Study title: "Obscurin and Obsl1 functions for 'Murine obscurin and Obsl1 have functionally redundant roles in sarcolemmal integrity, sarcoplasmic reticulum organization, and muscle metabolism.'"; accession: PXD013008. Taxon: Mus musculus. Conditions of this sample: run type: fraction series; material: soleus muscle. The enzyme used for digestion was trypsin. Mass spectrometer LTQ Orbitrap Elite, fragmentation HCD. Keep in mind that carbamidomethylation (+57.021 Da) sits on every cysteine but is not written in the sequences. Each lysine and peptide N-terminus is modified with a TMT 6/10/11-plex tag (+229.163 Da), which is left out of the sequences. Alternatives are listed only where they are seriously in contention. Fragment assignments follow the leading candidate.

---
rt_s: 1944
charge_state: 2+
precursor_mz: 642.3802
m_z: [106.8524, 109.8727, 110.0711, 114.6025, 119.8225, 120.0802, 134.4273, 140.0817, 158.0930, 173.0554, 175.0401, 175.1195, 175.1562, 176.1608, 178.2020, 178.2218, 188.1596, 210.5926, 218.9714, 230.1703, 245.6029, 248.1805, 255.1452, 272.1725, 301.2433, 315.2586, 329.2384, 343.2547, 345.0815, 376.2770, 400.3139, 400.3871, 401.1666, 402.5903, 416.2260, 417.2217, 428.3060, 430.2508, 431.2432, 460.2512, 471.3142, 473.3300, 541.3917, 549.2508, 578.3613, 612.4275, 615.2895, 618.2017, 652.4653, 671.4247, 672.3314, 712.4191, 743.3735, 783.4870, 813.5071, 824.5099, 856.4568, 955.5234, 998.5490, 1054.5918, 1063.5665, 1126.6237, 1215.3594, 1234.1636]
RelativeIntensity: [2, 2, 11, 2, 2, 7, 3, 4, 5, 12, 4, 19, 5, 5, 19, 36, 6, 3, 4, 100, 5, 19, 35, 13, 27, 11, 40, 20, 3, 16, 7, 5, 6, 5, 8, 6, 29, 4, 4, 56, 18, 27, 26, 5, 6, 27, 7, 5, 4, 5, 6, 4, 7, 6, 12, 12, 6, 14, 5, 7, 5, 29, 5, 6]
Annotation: y1-NH3+ at 158.0930, y1+ at 175.1195, tag ion at 230.1703, y2-NH3+ at 255.1452, y2+ at 272.1725, a1+ at 301.2433, b1+ at 329.2384, a2+ at 400.3139, int. PDTS at 401.1666, b2+ at 428.3060, y4+ at 460.2512, b3+ at 541.3917, b4+ at 612.4275, y6+ at 672.3314, y7+ at 743.3735, b6+ at 824.5099, y8+ at 856.4568, y9+ at 955.5234
Proposed sequence: VVIAPDTSPR, 99%
Mods: only the fixed ones
Formula: C54[13C]4H99N14[15N]O17
Monoisotopic mass: 1282.7448 Da
Precursor mass error: +0.8 ppm
Matched intensity: 53%
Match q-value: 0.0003
Protein match: S-formylglutathione hydrolase (Esd, Q9R0P3)
Neutral mass: 1282.746 Da
Specificity: one end was not made by the enzyme